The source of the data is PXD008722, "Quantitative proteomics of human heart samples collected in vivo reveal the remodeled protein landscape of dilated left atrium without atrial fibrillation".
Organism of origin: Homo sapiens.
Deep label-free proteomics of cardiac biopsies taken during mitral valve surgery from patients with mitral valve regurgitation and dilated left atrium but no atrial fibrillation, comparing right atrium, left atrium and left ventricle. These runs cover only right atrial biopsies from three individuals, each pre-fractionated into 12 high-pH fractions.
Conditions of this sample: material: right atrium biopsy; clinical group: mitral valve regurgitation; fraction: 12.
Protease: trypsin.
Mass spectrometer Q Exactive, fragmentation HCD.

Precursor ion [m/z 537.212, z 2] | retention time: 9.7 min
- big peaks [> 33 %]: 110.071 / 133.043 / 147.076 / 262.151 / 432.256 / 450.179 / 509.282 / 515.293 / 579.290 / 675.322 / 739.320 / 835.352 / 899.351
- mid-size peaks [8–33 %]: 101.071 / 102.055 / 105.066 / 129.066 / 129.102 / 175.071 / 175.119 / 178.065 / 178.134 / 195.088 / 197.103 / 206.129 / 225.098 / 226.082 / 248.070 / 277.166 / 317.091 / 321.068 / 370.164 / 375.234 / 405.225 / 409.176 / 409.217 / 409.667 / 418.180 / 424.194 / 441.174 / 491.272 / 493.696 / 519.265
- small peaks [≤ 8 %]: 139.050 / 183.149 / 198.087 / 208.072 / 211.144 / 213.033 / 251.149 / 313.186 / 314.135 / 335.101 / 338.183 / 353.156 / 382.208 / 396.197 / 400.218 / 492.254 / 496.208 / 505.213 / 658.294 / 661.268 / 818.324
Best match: SSC[+57.0215]C[+57.0215]M[+15.9949]GLSR
Reliability: 99%
Modified residues: carbamidomethylation on C3, carbamidomethylation on C4 and oxidation on M5
Molecular formula: C38H68N14O16S3
Calculated monoisotopic mass: 1072.4100 Da
Share of listed intensity explained: 65%
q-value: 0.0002
Protein match: Unconventional myosin-XVIIIa (MYO18A, Q92614)
Organism: Homo sapiens
Assigned peaks:
* 133.043 = immonium C(cam)
* 147.076 = a2+
* 175.071 = b2+
* 175.119 = y1+
* 248.070 = internal-SC[+57.0215]
* 262.151 = y2+
* 317.091 = b3-H2O+
* 321.068 = internal-C[+57.0215]C[+57.0215]
* 335.101 = b3+
* 370.164 = y6++
* 375.234 = y3+
* 418.180 = y7-CH4SO++
* 432.256 = y4+
* 441.174 = y7-H2O++
* 450.179 = y7++
* 493.696 = y8++
* 505.213 = precursor-CH4SO++
* 515.293 = y5-CH4SO+
* 579.290 = y5+
* 675.322 = y6-CH4SO+
* 739.320 = y6+
* 835.352 = y7-CH4SO+
* 899.351 = y7+